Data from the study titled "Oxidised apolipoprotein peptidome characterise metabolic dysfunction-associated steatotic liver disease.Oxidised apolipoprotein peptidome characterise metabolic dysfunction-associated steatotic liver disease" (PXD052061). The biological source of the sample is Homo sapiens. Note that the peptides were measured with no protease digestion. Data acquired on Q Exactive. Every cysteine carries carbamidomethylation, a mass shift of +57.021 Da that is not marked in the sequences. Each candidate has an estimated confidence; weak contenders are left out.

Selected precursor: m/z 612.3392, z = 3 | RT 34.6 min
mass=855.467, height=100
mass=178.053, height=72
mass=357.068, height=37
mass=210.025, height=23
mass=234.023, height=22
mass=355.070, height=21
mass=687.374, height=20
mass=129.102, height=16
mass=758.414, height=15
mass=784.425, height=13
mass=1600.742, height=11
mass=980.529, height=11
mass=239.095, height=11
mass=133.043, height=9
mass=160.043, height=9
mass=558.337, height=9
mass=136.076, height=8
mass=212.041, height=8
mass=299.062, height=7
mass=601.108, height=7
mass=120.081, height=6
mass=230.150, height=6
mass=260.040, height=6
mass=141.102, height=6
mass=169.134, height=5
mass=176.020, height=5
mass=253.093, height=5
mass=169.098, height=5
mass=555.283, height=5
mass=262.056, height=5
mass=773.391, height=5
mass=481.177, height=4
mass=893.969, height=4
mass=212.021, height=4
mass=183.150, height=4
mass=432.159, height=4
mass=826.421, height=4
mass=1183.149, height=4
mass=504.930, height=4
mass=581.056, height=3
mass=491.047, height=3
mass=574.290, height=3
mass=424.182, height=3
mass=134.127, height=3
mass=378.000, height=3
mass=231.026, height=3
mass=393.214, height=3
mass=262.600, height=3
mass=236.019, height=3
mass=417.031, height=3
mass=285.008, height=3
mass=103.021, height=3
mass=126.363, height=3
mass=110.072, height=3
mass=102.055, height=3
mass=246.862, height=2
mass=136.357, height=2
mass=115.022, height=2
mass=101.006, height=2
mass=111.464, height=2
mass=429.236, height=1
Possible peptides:
#1 TKPAASDLPVPAEGVRNI, probability 90%
Modified residues: none
Share of listed intensity explained: 30%
Backbone bonds with an ion: 6 of 17
Protein's organism: Homo sapiens
Peak labels: E immonium at 102.055, b(2) at 230.150, y(5) at 558.337, y(6) at 687.374, y(7) at 758.414, b(8) at 784.425, y(8) at 855.467, b(10) at 980.529